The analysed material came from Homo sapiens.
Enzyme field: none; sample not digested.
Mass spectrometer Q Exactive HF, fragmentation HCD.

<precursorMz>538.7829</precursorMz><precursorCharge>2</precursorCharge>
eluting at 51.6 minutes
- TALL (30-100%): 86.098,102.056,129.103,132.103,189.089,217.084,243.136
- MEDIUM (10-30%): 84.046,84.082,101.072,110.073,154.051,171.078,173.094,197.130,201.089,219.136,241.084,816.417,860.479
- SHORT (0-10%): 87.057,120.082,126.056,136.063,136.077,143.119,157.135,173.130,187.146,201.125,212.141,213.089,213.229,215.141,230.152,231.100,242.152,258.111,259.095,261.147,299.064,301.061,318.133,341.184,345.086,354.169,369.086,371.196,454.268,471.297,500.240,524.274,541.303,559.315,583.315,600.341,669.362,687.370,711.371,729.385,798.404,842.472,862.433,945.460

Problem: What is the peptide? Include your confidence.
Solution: SETKLQEEL
Est. probability: 99%

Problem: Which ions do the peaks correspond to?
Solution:
E-H2O immonium	84.046
K-NH3 immonium	84.082
L/I immonium	86.098
Q immonium	101.072
E immonium	102.056
y1	132.103
a2	189.089
TK-H2O internal	212.141
ET-H2O internal	213.089
b2	217.084
TK internal	230.152
ET internal	231.100
EE-H2O internal	241.084
LQ internal	242.152
y2-H2O	243.136
QE internal	258.111
EE internal	259.095
y2	261.147
b3	318.133
LQE internal	371.196
TKLQ internal	471.297
y4-H2O	500.240
b5-H2O	541.303
b5	559.315
b6-H2O	669.362
b6	687.370
b7-H2O	798.404
b7	816.417
y7-H2O	842.472
y7	860.479
b8	945.460

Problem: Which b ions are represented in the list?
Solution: b2, b3, b5, b6, b7 and b8.